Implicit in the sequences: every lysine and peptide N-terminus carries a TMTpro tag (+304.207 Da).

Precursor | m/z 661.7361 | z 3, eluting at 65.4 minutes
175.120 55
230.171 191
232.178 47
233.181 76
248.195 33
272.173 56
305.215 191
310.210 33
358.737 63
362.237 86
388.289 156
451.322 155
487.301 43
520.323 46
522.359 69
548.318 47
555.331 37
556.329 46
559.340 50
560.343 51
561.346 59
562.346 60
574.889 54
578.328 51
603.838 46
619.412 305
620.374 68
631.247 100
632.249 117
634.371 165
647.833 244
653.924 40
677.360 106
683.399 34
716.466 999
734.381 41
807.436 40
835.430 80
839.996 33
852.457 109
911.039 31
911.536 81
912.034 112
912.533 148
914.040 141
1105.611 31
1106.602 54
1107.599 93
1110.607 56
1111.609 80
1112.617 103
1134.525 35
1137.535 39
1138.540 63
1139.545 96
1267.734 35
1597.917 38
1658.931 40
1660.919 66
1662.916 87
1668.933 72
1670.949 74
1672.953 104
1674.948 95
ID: GWEGTKPPAK
Chance of being right: 99%
Lower-ranked matches: none
PTMs: only the fixed ones | Chemical formula: C73[13C]21H150N16[15N]6O23 | Calculated monoisotopic mass: 1982.1771 Da | Precursor error: +4.7 ppm | Explained intensity: 42% | Cleavages seen: 9 of 9 | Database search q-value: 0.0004 | Precursor neutral mass: 1982.186 Da | Residues whose order the peaks leave open: none
Peak identities:
305.215,tag ion
310.210,y3^2
358.737,y4^2
362.237,b1
451.322,y1
520.323,a2
522.359,y2
548.318,b2
574.889,y5^2
619.412,y3
634.371,b6^2
653.924,y7^2
677.360,b3
716.466,y4
734.381,b4
807.436,a5
835.430,b5
1267.734,b6

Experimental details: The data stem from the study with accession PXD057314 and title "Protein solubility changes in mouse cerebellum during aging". This sample is of Mus musculus origin. Sample conditions: run type: fraction series; material: cerebellum; fraction: 20. The peptides result from digestion with trypsin. For these measurements the instrument was Orbitrap Exploris 480 and fragmentation was done by HCD.